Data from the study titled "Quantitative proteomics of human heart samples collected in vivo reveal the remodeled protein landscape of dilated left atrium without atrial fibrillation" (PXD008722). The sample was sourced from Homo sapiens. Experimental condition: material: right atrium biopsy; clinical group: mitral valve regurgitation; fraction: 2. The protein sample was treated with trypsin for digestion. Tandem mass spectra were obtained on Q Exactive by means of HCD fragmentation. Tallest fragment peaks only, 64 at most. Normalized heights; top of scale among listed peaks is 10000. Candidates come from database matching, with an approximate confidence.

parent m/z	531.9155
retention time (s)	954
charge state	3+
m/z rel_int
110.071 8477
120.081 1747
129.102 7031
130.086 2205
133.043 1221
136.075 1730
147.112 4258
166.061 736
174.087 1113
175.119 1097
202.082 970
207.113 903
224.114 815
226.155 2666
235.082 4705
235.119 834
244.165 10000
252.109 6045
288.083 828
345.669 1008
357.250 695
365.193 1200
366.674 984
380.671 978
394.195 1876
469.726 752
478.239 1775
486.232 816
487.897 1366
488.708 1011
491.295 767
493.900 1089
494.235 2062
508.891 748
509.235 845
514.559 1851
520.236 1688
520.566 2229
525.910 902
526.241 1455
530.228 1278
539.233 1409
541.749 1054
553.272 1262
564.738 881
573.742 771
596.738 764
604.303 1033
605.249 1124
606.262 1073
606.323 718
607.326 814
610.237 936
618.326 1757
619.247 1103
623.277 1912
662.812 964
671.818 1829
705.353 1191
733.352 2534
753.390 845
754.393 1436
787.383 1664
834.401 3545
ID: NHLEEHTDTC[Carbamidomethyl]LPK
Assignment confidence: 99%
Mods: carbamidomethylation on C10
Molecular formula: C66H104N20O24S
Share of listed intensity explained: 67%
Bonds covered: 12 of 12
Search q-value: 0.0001
Taxon: Homo sapiens
Observed mass: 1592.725 Da
Peak assignments: 110.071 = imm(H), 129.102 = y1-H2O, 130.086 = y1-NH3, 133.043 = imm(C(cam)), 147.112 = y1, 224.114 = a2, 226.155 = y2-H2O, 235.082 = b2-NH3, 244.165 = y2, 252.109 = b2, 357.250 = y3, 365.193 = b3, 380.671 = b6^2, 486.232 = y8^2, 488.708 = b8^2, 493.900 = y12^3, 494.235 = b4, 509.235 = internal HLEE, 525.910 = precursor-H2O^3, 526.241 = precursor-NH3^3, 530.228 = b9-H2O^2, 539.233 = b9^2, 541.749 = y9-H2O^2, 610.237 = b10-H2O^2, 618.326 = y5, 619.247 = b10^2, 623.277 = b5, 662.812 = y11-H2O^2, 671.818 = y11^2, 733.352 = y6, 834.401 = y7